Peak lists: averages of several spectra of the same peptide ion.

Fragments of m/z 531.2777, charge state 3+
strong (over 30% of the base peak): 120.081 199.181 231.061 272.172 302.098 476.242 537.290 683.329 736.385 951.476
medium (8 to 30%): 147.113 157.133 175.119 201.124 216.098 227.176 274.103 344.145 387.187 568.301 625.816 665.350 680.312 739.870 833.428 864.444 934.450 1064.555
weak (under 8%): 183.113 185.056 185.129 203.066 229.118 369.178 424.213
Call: LLDDAISQAQHQPR [99%]
Mods: none; Formula: C67H110N22O23; Theoretical neutral mass: 1590.8114 Da; Protein: Propionate--CoA ligase (prpE, P77495); Residues whose order the peaks leave open: H11-Q12
Marked peaks: 175.12 -> y1 | 272.17 -> y2 | 537.29 -> y4 | 665.35 -> y5 | 736.39 -> y6 | 864.44 -> y7 | 951.48 -> y8 | 476.24 -> y8^2 | 1064.56 -> y9 | 568.30 -> y10^2 | 625.82 -> y11^2 | 683.33 -> y12^2 | 739.87 -> y13^2 | 227.18 -> b2 | 424.21 -> y7-NH3^2 | 934.45 -> y8-NH3 | 199.18 -> a2 | 157.13 -> internal-AI-CO | 183.11 -> internal-IS-H2O | 185.13 -> internal-AI | 201.12 -> internal-IS | 203.07 -> internal-DD-CO | 216.10 -> internal-SQ | 229.12 -> internal-LD | 231.06 -> internal-DD | 302.10 -> internal-DDA | 344.15 -> internal-LDD | 387.19 -> internal-DAIS

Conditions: The sample comes from Escherichia coli. Fragmented by HCD.